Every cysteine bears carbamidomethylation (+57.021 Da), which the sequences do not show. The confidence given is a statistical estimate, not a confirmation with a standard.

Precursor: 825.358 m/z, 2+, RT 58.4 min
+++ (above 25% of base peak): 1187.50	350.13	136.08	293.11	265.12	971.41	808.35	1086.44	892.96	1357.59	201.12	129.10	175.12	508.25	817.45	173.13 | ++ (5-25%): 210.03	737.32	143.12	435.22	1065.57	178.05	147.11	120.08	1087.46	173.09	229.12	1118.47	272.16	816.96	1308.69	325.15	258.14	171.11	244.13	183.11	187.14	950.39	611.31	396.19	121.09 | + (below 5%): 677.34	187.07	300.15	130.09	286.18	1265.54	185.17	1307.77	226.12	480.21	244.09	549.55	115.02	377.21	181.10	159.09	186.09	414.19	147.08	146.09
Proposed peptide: YEGITDYANDMTTR (prob. 99%)
Mods: none
Chemical formula: C69H104N18O27S
Calculated mass: 1648.7039 Da
Cleavages seen: 10 of 13
Ion assignments:
  175.12 y1
  377.21 y3
  508.25 y4
  737.32 y6
  808.35 y7
  971.41 y8
  1086.44 y9
  1187.50 y10
  1357.59 y12
  293.11 b2
  350.13 b3
  265.12 a2
  143.12 int GI-CO
  171.11 int GI
  186.09 int AN
  187.07 int EG
  272.16 int GIT
  300.15 int EGI
  136.08 immonium Y

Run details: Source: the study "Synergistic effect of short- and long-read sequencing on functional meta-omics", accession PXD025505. Sample conditions: organism: human gut metagenome; material: feces; clinical group: healthy; extract: protein fraction from sequential DNA/RNA/protein extraction, in-gel tryptic digest. Proteins were cut into peptides with trypsin. Instrument for these spectra: Q Exactive HF.